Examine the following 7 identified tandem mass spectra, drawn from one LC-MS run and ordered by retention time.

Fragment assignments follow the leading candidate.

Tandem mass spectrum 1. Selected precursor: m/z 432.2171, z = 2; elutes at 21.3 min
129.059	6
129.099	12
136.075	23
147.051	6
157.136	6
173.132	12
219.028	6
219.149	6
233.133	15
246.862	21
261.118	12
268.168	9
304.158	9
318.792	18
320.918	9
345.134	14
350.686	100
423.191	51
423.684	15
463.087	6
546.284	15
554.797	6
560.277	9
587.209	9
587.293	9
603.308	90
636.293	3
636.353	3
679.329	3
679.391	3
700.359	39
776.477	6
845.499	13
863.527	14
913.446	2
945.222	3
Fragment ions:
304.16 y2 +ER
546.28 y4 +LE
603.31 y5 +G
700.36 y6 +P
350.69 y6(2+)
560.28 b5
233.13 a2
136.08 imm(Y)
Shortlist:
* YPGLEER [confident]
Neutral mass: 862.420 Da; Order taken from the database: L4-E5, E6-R7

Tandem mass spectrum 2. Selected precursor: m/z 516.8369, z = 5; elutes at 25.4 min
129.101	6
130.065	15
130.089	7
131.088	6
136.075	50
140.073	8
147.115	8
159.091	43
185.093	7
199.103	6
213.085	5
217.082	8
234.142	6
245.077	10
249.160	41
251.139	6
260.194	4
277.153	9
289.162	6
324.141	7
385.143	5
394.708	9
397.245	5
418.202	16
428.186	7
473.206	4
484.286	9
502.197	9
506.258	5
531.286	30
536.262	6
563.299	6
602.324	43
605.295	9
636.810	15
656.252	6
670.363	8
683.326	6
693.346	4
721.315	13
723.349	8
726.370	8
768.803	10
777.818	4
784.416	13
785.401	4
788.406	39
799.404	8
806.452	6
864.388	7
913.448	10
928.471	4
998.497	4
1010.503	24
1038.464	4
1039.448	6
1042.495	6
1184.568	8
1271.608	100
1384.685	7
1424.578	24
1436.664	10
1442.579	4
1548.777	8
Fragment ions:
147.12 y1 +K
260.19 y2 +L
484.29 y4 +SH
670.36 y5 +W
784.42 y6 +N
913.45 y7 +E
1010.50 y8 +P
418.20 y10(3+) +NQ
1442.58 b12
129.10 y1-H2O
213.09 b2-H2O
1424.58 b12-H2O
159.09 imm(W)
Shortlist:
* ETSAEDRHESWNQPENWSHLK [probable]
Neutral mass: 2579.148 Da; Order taken from the database: E1-W11, S18-H19
Another precursor seems to contribute: LAWHSAGTYDVTTK, charge 3, m/z 517.26; its peaks: y5 563.30, b7 723.35, y10 1042.50, y13 1436.66

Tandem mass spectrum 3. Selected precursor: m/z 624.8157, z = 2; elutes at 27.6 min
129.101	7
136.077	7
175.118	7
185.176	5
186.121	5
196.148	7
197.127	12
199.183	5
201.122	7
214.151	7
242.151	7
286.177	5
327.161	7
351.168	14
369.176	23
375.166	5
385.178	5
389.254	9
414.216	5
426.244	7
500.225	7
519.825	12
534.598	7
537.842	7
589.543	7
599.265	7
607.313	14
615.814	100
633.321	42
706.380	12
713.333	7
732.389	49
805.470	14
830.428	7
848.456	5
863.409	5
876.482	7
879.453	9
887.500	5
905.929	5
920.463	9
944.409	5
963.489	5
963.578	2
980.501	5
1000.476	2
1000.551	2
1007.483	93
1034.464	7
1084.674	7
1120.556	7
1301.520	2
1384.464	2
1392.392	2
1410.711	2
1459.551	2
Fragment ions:
175.12 y1 +R
389.25 y3 +TL
633.32 y5 +DE
732.39 y6 +V
920.46 y8 +GM
1007.48 y9 +S
1120.56 y10 +I
242.15 b2 +QI
369.18 b4-NH3
500.23 b5-NH3
713.33 b7-H2O
944.41 b9-NH3
214.15 a2
615.81 p-H2O(2+)
201.12 int. IS
Shortlist:
* QISGMVDETLR [confident]
Neutral mass: 1247.617 Da; Order taken from the database: G4-M5, D7-E8, T9-L10

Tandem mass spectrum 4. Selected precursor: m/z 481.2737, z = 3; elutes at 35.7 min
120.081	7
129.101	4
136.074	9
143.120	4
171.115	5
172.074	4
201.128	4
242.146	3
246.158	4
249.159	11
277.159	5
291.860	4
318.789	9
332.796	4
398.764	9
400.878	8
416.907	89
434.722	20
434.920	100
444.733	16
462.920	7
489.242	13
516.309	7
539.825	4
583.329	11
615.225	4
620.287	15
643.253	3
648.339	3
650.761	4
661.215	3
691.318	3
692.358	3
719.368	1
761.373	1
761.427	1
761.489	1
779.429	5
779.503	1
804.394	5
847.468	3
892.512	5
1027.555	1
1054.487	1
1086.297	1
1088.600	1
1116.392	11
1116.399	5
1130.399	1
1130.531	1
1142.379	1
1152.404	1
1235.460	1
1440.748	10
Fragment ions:
779.43 y6
892.51 y7 +L
539.83 y9(2+) +SV
583.33 y10(2+) +S
277.16 b2 +YL
761.43 y6-H2O
249.16 a2
120.08 imm(F)
136.07 imm(Y)
Shortlist:
* YLSSVLFESLKR [probable]
Neutral mass: 1440.799 Da; Order taken from the database: Y1-L2, S4-V5, F7-R12

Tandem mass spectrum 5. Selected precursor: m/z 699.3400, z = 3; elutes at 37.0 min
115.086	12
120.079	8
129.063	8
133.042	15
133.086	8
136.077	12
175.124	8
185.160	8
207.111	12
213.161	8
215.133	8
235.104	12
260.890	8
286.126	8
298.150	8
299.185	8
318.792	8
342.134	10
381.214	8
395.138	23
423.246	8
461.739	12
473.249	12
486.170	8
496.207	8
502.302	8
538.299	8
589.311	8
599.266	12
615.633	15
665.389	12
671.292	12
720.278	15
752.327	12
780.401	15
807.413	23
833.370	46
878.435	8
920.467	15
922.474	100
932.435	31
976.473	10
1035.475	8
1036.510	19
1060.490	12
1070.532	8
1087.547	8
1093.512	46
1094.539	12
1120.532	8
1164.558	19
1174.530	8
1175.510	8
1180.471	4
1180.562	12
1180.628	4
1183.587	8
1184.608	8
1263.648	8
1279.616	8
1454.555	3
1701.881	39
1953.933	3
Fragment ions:
665.39 y5
922.47 y7 +PC[+57.0215]
461.74 y7(2+)
1036.51 y8 +N
1164.56 y10 +AG
1263.65 y11 +V
1701.88 y15
235.10 b2 +AY
395.14 b3 +C[+57.0215]
720.28 b6 +PPM
833.37 b7 +I
932.44 b8 +V
1060.49 b10 +AG
1174.53 b11 +N
807.41 y6-H2O
207.11 a2
213.16 int. IV
133.04 imm(C(cam))
136.08 imm(Y)
Shortlist:
* AYC[+57.0215]PPMIVAGNPC[+57.0215]LEYIK [probable]
Neutral mass: 2094.998 Da; Order taken from the database: A1-Y2, P4-M6, A9-G10, P12-C13, L14-K18

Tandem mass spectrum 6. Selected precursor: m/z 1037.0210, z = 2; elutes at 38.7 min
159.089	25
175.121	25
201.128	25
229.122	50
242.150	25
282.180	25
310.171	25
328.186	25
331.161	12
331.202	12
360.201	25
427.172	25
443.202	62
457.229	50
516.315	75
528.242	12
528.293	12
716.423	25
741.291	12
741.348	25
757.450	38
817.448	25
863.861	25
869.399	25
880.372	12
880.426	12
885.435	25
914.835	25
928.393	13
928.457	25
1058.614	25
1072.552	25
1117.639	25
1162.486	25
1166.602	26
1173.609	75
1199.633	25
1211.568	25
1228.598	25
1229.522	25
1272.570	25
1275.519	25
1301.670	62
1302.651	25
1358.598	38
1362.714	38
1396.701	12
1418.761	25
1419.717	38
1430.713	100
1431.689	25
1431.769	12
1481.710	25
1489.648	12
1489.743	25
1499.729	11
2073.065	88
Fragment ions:
175.12 y1 +R
516.32 y4 +LLD
757.45 y6 +QL
1173.61 y10
1301.67 y11 +Q
1430.71 y12 +E
229.12 b2 +VE
328.19 b3 +V
1499.73 y13-H2O
457.23 int. EVDL
Shortlist:
* VEVDLSEQDDVSQLLLDR [probable]
Neutral mass: 2072.027 Da; Order taken from the database: V1-E2, D4-S6, D9-S12, Q13-L14, L15-D17

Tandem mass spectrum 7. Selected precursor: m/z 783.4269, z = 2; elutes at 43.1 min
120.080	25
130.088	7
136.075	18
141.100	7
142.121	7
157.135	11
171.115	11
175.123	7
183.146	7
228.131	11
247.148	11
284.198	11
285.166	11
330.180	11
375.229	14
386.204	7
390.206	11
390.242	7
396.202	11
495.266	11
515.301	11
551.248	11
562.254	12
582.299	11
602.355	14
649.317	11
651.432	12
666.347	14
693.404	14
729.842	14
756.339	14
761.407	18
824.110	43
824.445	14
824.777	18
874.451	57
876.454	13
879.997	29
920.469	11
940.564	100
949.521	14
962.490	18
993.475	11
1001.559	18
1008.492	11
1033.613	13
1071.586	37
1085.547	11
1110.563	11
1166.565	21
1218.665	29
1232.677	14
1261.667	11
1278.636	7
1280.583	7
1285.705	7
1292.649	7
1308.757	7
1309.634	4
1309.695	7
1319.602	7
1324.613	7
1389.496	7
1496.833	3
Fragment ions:
375.23 y3 +SLR
602.36 y5 +VQ
940.56 y8 +PQL
1071.59 y9 +M
1218.67 y10 +F
495.27 b4
1278.64 b11
330.18 b3-H2O
120.08 imm(F)
Shortlist:
* VTFFMPQLVQSLR [confident]
Neutral mass: 1564.839 Da; Order taken from the database: V1-F3, P6-L8, V9-Q10, L12-R13

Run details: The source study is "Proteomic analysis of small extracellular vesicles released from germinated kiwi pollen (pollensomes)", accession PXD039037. This one is from Actinidia chinensis. EVs pelleted by ultracentrifugation (100000 g) from germination medium, lysed in RIPA, S-trap trypsin digestion, RP-HPLC (C18 microflow) on TripleTOF 6600+, data-dependent acquisition (Top 30). Sample conditions: material: extracellular vesicles from pollen; treatment: germinated pollen; medium: germination medium (10% sucrose, boric acid, calcium nitrate). The sample was digested using trypsin. These spectra were measured on TripleTOF 6600.